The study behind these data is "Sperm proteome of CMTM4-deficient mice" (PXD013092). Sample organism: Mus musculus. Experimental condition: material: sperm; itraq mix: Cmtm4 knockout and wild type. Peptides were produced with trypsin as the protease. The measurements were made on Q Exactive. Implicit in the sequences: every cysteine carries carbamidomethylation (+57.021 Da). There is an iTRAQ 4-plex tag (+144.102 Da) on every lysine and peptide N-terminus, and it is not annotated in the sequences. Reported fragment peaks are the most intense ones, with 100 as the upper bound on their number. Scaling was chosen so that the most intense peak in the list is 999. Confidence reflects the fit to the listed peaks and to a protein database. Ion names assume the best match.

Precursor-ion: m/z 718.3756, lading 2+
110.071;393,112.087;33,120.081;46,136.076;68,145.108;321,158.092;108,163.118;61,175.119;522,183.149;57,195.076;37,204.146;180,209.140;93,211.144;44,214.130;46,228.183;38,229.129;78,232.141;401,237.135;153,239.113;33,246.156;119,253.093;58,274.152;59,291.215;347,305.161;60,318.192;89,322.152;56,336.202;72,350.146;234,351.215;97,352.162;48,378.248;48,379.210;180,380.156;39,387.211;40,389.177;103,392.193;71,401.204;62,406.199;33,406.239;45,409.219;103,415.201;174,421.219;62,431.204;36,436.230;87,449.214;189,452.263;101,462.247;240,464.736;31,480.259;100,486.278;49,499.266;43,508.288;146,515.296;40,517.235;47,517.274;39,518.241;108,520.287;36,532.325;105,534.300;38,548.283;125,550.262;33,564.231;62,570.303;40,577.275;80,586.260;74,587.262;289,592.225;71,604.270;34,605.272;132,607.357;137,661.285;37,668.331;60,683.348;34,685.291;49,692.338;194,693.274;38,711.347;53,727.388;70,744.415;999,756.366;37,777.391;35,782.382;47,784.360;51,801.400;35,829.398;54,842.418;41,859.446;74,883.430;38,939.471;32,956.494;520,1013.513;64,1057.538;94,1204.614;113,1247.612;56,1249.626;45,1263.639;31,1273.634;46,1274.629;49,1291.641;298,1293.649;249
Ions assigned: y1 175.119, y2 246.156, y3 409.219, y4 508.288, y5 607.357, y6 744.415, y7 859.446, y8 956.494, y9 1057.538, y10 1204.614, b1 232.141, b2 379.210, b3 480.259, b5 692.338, b6 829.398, b6++ 415.201, b7++ 464.736, y1-NH3 158.092, y2-NH3 229.129, y3-NH3 392.193, y6-NH3 727.388, y7-NH3 842.418, y7-H2O++ 421.219, y8-NH3 939.471, b3-H2O 462.247, b6-H2O++ 406.199, a1 204.146, a2 351.215, a3 452.263, a6 801.400, int. HV-CO 209.140, int. HV 237.135, int. DH 253.093, int. HVV 336.202, int. PDH 350.146, int. DHV 352.162, int. PDHV 449.214, int. HVVY 499.266, int. PDHVV 548.283, int. PDHVVY 711.347, immonium H 110.071, immonium R-NH3 112.087, immonium F 120.081, immonium Y 136.076, tag ion 145.108
First choice: SFTPDHVVYAR
Match probability: 99%
PTMs: only the fixed ones | Elemental formula: C63[13C]3H98N17[15N]O18 | Precursor mass error: -0.8 ppm | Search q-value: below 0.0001 | Source protein: Caveolae-associated protein 1 (Cavin1, O54724) | Location: 302-312 | Species: Mus musculus | Precursor neutral mass: 1434.737 Da | Residues whose order the peaks leave open: none